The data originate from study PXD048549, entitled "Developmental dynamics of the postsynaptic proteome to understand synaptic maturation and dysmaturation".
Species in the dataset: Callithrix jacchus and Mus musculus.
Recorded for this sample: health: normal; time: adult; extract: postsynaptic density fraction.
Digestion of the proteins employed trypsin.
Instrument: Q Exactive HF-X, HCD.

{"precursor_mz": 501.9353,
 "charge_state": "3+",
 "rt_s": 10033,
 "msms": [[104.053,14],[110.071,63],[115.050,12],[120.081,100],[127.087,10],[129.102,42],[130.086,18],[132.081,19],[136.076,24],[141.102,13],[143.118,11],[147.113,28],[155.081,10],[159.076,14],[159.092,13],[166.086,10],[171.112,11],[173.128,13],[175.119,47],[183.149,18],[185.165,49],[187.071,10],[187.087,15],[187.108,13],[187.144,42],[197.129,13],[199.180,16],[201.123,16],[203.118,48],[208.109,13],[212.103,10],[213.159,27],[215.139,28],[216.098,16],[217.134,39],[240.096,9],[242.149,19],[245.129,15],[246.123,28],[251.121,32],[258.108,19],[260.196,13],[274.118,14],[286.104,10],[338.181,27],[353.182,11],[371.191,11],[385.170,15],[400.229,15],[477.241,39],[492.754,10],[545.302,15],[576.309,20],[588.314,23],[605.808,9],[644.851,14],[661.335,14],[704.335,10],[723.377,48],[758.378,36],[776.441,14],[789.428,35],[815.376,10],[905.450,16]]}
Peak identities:
* 175.119 = y1
* 477.241 = y5
* 576.309 = y6
* 588.314 = y11^2
* 644.851 = y12^2
* 216.098 = b2
* 605.808 = b12-18^2
* 110.071 = immonium H
Sequence: SQIHDIVLVGGSTR, carrying a sodium ion in place of a proton (+21.982 Da) at an undetermined site
Conf.: low